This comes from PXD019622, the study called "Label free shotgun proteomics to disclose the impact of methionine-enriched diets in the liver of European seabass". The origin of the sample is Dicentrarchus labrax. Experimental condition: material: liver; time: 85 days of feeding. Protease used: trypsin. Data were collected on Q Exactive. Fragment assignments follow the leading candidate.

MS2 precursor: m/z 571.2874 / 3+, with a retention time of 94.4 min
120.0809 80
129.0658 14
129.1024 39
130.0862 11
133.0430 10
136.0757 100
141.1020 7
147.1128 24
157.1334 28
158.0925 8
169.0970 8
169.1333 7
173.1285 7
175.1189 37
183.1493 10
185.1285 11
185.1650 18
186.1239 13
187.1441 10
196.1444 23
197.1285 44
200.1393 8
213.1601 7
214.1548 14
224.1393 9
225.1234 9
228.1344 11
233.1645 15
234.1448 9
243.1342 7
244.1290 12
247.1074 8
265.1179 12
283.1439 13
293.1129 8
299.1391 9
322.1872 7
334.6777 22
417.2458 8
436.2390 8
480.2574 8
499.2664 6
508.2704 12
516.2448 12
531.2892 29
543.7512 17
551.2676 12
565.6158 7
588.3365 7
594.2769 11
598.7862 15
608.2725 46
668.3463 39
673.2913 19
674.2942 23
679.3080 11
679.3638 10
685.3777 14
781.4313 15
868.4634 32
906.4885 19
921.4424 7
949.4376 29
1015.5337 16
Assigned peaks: Imm-F = 120.0809, Imm-Y = 136.0757, y1-NH3+ = 158.0925, y1+ = 175.1189, internal NL-CO = 200.1393, a2+ = 214.1548, b2-H2O+ = 224.1393, b2-NH3+ = 225.1234, internal NL = 228.1344, internal IE = 243.1342, internal EY-CO = 265.1179, internal EY = 293.1129, y5++ = 334.6777, y3+ = 417.2458, y8-H2O++ = 499.2664, y8++ = 508.2704, b4-H2O+ = 516.2448, y4+ = 531.2892, prec-NH3+++ = 565.6158, y5+ = 668.3463, b5-H2O+ = 679.3080, y6+ = 781.4313, y7+ = 868.4634, y8+ = 1015.5337
Peptide matches:
1. QIEYYFSLHNLER [99%]
PTMs: none
Monoisotopic mass: 1710.8366 Da
Precursor error: +2.2 ppm
Bonds covered: 7 of 12
Measured neutral mass: 1710.840 Da